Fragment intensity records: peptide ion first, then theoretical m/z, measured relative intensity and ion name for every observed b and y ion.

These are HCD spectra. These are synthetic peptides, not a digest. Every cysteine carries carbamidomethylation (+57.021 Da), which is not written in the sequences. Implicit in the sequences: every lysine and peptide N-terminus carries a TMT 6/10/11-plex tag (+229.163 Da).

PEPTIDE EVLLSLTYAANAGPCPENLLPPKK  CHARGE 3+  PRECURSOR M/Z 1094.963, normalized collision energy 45
359.213;54 [b1]
376.276;31 [y1]
415.797;5 [y3^2]
458.281;65 [b2]
464.323;14 [y4^2]
571.365;94 [b3]
684.449;65 [b4]
733.534;13 [y2]
771.481;68 [b5]
830.586;43 [y3]
884.565;19 [b6]
927.639;100 [y4]
985.613;27 [b7]
1040.723;6 [y5]
1148.676;5 [b8]
1219.714;10 [b9]
1404.794;2 [b11]

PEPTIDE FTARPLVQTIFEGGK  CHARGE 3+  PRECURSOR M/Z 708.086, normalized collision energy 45
217.152;1 [y2^2]
353.216;13 [b4^2]
376.276;34 [y1]
377.239;41 [b1]
401.742;4 [b5^2]
433.297;29 [y2]
458.284;11 [b6^2]
478.286;56 [b2]
490.319;100 [y3]
507.819;9 [b7^2]
549.323;44 [b3]
571.848;30 [b8^2]
604.348;1 [y9^2]
619.361;49 [y4]
622.372;23 [b9^2]
678.914;9 [b10^2]
705.424;11 [b4]
752.448;3 [b11^2]
766.430;49 [y5]
787.467;1 [y12^2]
802.477;1 [b5]
816.969;1 [b12^2]
873.509;1 [y14^2]
879.514;10 [y6]
915.561;4 [b6]
980.561;7 [y7]
1014.630;7 [b7]
1108.620;3 [y8]
1142.688;4 [b8]
1243.736;4 [b9]
1320.772;3 [y10]
1417.825;3 [y11]

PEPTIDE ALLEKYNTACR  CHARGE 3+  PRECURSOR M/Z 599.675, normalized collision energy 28
175.119;100 [y1]
301.207;51 [b1]
335.150;12 [y2]
406.187;11 [y3]
414.291;38 [b2]
507.234;20 [y4]
507.342;53 [b5^2]
527.375;21 [b3]
571.303;79 [y7^2]
588.873;40 [b6^2]
621.277;14 [y5]
635.824;20 [y8^2]
645.895;58 [b7^2]
656.418;36 [b4]
692.366;26 [y9^2]
696.419;40 [b8^2]
731.937;66 [b9^2]
748.908;40 [y10^2]
811.952;44 [b10^2]

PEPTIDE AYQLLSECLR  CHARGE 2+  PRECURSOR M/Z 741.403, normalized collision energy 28
175.119;77 [y1]
288.203;12 [y2]
301.207;100 [b1]
448.234;64 [y3]
464.271;52 [b2]
577.276;12 [y4]
592.329;51 [b3]
664.308;39 [y5]
705.413;67 [b4]
777.392;37 [y6]
818.497;63 [b5]
890.476;33 [y7]
905.529;22 [b6]
1018.535;29 [y8]
1034.572;37 [b7]
1181.598;52 [y9]
1194.603;19 [b8]
1307.687;19 [b9]

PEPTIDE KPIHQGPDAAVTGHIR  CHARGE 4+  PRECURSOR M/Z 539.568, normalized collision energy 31
175.119;7 [y1]
213.135;4 [y3^2]
241.645;5 [y4^2]
288.203;5 [y2]
292.169;20 [y5^2]
294.218;6 [b1^2]
312.213;2 [b4^3]
341.703;11 [y6^2]
354.899;11 [b5^3]
373.906;26 [b6^3]
377.222;4 [y7^2]
399.286;11 [b3^2]
406.257;4 [b7^3]
412.741;3 [y8^2]
425.262;7 [y3]
444.599;100 [b8^3]
467.816;58 [b4^2]
468.278;89 [b9^3]
482.283;42 [y4]
491.957;90 [b10^3]
518.780;10 [y10^2]
524.980;8 [b11^3]
531.845;28 [b5^2]
547.291;4 [y11^2]
558.663;4 [b12^3]
560.356;31 [b6^2]
583.331;94 [y5]
587.428;4 [b1]
611.320;2 [y12^2]
623.356;2 [b14^3]
661.051;1 [b15^3]
666.395;20 [b8^2]
679.850;1 [y13^2]
682.399;35 [y6]
701.914;23 [b9^2]
737.433;52 [b10^2]
753.437;16 [y7]
784.918;2 [y15^2]
786.967;8 [b11^2]
797.565;1 [b3]
824.474;10 [y8]
866.001;1 [b13^2]
934.624;1 [b4]
939.501;5 [y9]
1036.553;3 [y10]
1093.575;3 [y11]

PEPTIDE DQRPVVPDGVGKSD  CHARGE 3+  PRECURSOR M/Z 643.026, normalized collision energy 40
221.077;3 [y2]
315.182;17 [b3^2]
345.197;90 [b1]
363.708;4 [b4^2]
413.243;25 [b5^2]
462.777;20 [b6^2]
473.256;13 [b2]
502.267;9 [y8^2]
511.303;6 [b7^2]
568.817;100 [b8^2]
578.335;11 [y3]
597.327;14 [b9^2]
629.357;13 [b3]
635.356;51 [y4]
646.862;7 [b10^2]
675.372;5 [b11^2]
726.410;3 [b4]
727.912;2 [y12^2]
734.425;9 [y5]
791.446;83 [y6]
791.941;31 [y13^2]
825.478;7 [b5]
906.473;15 [y7]
924.546;11 [b6]
1003.526;48 [y8]
1102.594;3 [y9]
1136.626;10 [b8]
1193.648;2 [b9]
1298.715;5 [y11]

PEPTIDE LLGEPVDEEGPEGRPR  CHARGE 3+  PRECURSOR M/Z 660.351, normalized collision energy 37
175.119;10 [y1]
214.640;1 [y3^2]
243.151;22 [y4^2]
272.172;20 [y2]
343.254;21 [b1]
356.198;10 [y6^2]
384.709;45 [y7^2]
449.230;15 [y8^2]
456.338;16 [b2]
485.294;9 [y4]
513.360;18 [b3]
513.752;37 [y9^2]
571.265;4 [y10^2]
642.402;100 [b4]
669.326;21 [y12^2]
711.390;6 [y6]
739.455;4 [b5]
762.358;5 [y14^2]
768.411;14 [y7]
818.900;8 [y15^2]
838.524;8 [b6]
854.441;3 [b14^2]
897.454;5 [y8]
902.968;4 [b15^2]
953.551;24 [b7]
1026.496;6 [y9]
1082.593;6 [b8]
1141.523;4 [y10]
1211.636;5 [b9]
1268.657;2 [b10]
1337.644;2 [y12]

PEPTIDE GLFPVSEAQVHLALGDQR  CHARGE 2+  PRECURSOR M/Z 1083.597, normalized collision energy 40
175.119;19 [y1]
287.192;80 [b1]
303.178;100 [y2]
400.276;99 [b2]
418.204;3 [y3]
475.226;5 [y4]
547.344;62 [b3]
588.310;6 [y5]
644.397;5 [b4]
659.347;12 [y6]
697.885;3 [b11^2]
712.368;2 [y13^2]
743.465;12 [b5]
772.431;9 [y7]
830.497;5 [b6]
909.490;10 [y8]
959.540;10 [b7]
1008.559;4 [y9]
1030.577;9 [b8]
1158.636;12 [b9]
1207.654;6 [y11]
1257.704;5 [b10]
1423.729;2 [y13]
1619.850;5 [y15]

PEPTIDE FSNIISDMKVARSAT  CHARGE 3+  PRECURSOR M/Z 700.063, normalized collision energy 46
120.066;7 [y1]
191.103;2 [y2]
377.239;31 [b1]
434.236;8 [y4]
464.271;31 [b2]
481.303;4 [y7^2]
505.273;11 [y5]
546.823;14 [y8^2]
578.314;100 [b3]
604.341;11 [y6]
691.398;47 [b4]
704.395;2 [y11^2]
747.923;3 [b9^2]
804.482;14 [b5]
832.976;1 [b11^2]
861.474;5 [y14^2]
891.514;3 [b6]
961.599;2 [y7]
1006.541;13 [b7]
1092.640;7 [y8]
1137.581;3 [b8]
1207.667;2 [y9]
1294.699;7 [y10]

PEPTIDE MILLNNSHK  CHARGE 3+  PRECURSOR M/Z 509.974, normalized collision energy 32
257.171;69 [y2^2]
300.687;31 [y3^2]
357.708;14 [y4^2]
361.211;14 [b1]
376.276;100 [y1]
414.730;18 [y5^2]
471.272;7 [y6^2]
474.295;36 [b2]
513.335;85 [y2]
527.814;7 [y7^2]
576.823;6 [b8^2]
584.356;6 [y8^2]
587.379;91 [b3]
600.367;32 [y3]
700.463;54 [b4]
714.410;15 [y4]
814.506;50 [b5]
828.453;13 [y5]
928.549;20 [b6]
1015.581;17 [b7]

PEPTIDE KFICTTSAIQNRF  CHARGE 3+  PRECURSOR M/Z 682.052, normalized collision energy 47
166.086;26 [y1]
294.218;100 [b1^2]
322.187;17 [y2]
367.752;94 [b2^2]
418.225;4 [y7^2]
424.294;64 [b3^2]
436.230;15 [y3]
504.309;48 [b4^2]
554.833;37 [b5^2]
564.289;12 [y4]
587.428;39 [b1]
605.357;23 [b6^2]
648.873;20 [b7^2]
677.373;10 [y5]
684.391;5 [b8^2]
734.497;21 [b2]
748.410;7 [y6]
835.442;13 [y7]
847.581;5 [b3]
936.490;10 [y8]
1037.537;5 [y9]
1197.568;6 [y10]
1310.652;8 [y11]

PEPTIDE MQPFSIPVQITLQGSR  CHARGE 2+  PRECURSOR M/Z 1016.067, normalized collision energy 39
175.119;16 [y1]
262.151;2 [y2]
319.172;6 [y3]
361.211;100 [b1]
447.231;7 [y4]
489.269;98 [b2]
560.315;6 [y5]
586.322;3 [b3]
661.363;7 [y6]
733.390;13 [b4]
774.447;5 [y7]
820.422;32 [b5]
902.505;5 [y8]
933.507;26 [b6]
1001.574;3 [y9]
1030.559;2 [b7]
1098.627;49 [y10]
1129.628;3 [b8]
1211.711;7 [y11]
1257.686;2 [b9]
1298.743;7 [y12]
1445.811;3 [y13]
1542.864;22 [y14]
1670.922;2 [y15]

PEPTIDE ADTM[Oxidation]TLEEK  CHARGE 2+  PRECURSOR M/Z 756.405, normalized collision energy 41
301.207;34 [b1]
376.276;52 [y1]
416.234;100 [b2]
505.318;47 [y2]
517.282;32 [b3]
634.361;27 [y3]
664.317;3 [b4]
747.445;43 [y4]
765.365;2 [b5]
848.493;18 [y5]
878.449;2 [b6]
1007.492;2 [b7]
1136.534;2 [b8]